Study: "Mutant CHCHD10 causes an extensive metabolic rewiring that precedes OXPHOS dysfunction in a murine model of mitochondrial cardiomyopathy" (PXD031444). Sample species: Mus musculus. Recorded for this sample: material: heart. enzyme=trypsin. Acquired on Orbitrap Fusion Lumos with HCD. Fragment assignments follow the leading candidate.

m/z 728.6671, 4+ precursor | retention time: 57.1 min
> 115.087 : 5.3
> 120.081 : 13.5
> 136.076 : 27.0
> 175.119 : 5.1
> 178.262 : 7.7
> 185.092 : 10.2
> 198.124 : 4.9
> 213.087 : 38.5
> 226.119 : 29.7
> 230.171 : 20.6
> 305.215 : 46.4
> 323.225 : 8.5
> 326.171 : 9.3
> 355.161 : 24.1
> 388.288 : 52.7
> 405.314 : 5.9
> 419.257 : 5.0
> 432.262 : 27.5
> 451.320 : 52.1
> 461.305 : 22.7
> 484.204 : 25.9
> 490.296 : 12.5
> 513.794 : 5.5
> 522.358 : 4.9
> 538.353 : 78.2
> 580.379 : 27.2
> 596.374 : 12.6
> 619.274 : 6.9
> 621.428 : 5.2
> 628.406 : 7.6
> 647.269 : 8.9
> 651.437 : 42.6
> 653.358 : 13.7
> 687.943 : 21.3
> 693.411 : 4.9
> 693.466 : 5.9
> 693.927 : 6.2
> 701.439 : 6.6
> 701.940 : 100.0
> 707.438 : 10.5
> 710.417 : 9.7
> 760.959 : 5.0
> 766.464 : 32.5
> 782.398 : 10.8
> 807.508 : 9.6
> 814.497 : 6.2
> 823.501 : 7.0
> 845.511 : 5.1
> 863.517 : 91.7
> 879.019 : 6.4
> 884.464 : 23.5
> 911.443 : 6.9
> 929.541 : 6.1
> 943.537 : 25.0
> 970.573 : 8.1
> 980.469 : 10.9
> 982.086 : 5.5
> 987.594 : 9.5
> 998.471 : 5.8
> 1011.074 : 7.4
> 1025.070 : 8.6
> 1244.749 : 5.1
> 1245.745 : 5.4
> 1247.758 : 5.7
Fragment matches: 451.320 y1, 538.353 y2, 651.437 y3, 766.464 y4, 863.517 y5, 432.262 y5 2+, 513.794 y6 2+, 580.379 b2, 693.466 b3, 807.508 b4, 970.573 b5, 701.940 b6 2+, 814.497 b8 2+, 879.019 b9 2+, 943.537 b10 2+, 1025.070 b11 2+, 845.511 y5-H2O, 185.092 internal PD-CO, 198.124 internal PQ-CO, 213.087 internal PD, 226.119 internal PQ, 326.171 internal PDL, 355.161 internal PQE, 484.204 internal PQEE, 596.374 internal YK[TMTpro], 647.269 internal PQEEY, 710.417 internal NYK[TMTpro], 823.501 internal K[TMTpro]LNY, 120.081 Imm-F, 136.076 Imm-Y, 305.215 whole tag
Peptide candidates:
* FK[TMTpro]LNYK[TMTpro]PQEEYPDLSK[TMTpro]: 0.99
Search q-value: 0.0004
Species: Mus musculus
Measured neutral mass: 2910.639 Da
Order not shown by the fragments: F1-K2, P7-Q8